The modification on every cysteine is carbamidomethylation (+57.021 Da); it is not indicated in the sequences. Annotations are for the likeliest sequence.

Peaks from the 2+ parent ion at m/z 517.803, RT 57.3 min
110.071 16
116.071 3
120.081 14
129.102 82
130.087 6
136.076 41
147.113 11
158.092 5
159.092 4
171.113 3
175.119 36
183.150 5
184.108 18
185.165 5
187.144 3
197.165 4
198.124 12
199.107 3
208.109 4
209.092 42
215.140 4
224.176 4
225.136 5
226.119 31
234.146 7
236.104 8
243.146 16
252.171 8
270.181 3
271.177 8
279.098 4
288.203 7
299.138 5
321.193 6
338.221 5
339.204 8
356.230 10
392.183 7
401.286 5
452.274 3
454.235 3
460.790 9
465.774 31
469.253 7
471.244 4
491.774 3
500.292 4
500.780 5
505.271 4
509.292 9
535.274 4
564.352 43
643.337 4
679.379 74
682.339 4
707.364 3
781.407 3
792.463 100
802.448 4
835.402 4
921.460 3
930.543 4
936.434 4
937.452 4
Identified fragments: y1 +R 175.119, y2 +I 288.203, y3 +I 401.286, y4 +Y 564.352, y5 +D 679.379, y6 +L 792.463, b2 +NK 243.146, b3 +L 356.230, y1-NH3 158.092, y2-NH3 271.177, y7-NH3++ 452.274, b2-H2O 225.136, b2-NH3 226.119, b3-H2O 338.221, b3-NH3 339.204, b4-NH3 454.235, precursor-NH3++ 509.292, DY internal 279.098, LDY internal 392.183, Imm-Y 136.076
Proposed sequence: NKLDYIIR
Assignment confidence: high
Modifications: none
Calculated mass: 1033.5920 Da
Bond coverage: 6 of 7
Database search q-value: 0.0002
From protein: protein-serine/threonine phosphatase (101745024, A0A8R2CAB1)
Location: 409-416
Taxon: Bombyx mori
Neutral mass: 1033.591 Da

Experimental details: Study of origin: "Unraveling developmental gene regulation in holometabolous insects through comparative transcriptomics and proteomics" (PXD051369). In terms of species, the sample is from Bombyx mori. Sample details: material: whole animal; time: egg, freshly laid (white); stage: egg. Digestion protease: trypsin. Fragment spectra were generated by HCD and measured on Orbitrap Exploris 480.